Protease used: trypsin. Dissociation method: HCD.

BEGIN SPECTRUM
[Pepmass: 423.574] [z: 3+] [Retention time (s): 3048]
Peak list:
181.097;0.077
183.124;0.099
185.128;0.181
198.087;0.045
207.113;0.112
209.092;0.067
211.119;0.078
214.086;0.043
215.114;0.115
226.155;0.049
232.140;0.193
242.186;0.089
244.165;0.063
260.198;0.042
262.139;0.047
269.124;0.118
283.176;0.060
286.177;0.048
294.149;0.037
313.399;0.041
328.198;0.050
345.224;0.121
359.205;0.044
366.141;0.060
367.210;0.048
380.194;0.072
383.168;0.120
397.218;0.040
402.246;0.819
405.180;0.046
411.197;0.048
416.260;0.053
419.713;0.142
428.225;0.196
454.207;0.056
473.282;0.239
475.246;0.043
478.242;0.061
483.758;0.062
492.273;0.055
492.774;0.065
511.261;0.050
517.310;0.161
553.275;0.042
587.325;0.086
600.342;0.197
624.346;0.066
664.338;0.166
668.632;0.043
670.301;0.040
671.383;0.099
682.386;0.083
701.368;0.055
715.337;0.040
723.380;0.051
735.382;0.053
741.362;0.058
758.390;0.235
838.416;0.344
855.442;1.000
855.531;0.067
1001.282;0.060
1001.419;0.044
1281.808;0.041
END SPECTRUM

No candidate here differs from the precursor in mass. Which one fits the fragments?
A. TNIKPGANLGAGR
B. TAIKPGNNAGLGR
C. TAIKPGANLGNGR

Pick B, TAIKPGNNAGLGR.

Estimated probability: 0.99
Matched peaks: 232.140 -> y2 +GR, 345.224 -> y3 +L, 402.246 -> y4 +G, 473.282 -> y5 +A, 587.325 -> y6 +N, 701.368 -> y7 +N, 758.390 -> y8 +G, 855.442 -> y9 +P, 428.225 -> y9++, 492.273 -> y10++ +K, 286.177 -> b3 +TAI, 682.386 -> b7, 215.114 -> y2-NH3, 328.198 -> y3-NH3, 741.362 -> y8-NH3, 838.416 -> y9-NH3, 419.713 -> y9-NH3++, 483.758 -> y10-NH3++, 185.128 -> int(AI), 226.155 -> int(KP), 242.186 -> int(IK), 269.124 -> int(PGN), 283.176 -> int(KPG), 383.168 -> int(PGNN), 397.218 -> int(KPGN), 454.207 -> int(PGNNA), 492.774 -> y10++ M+1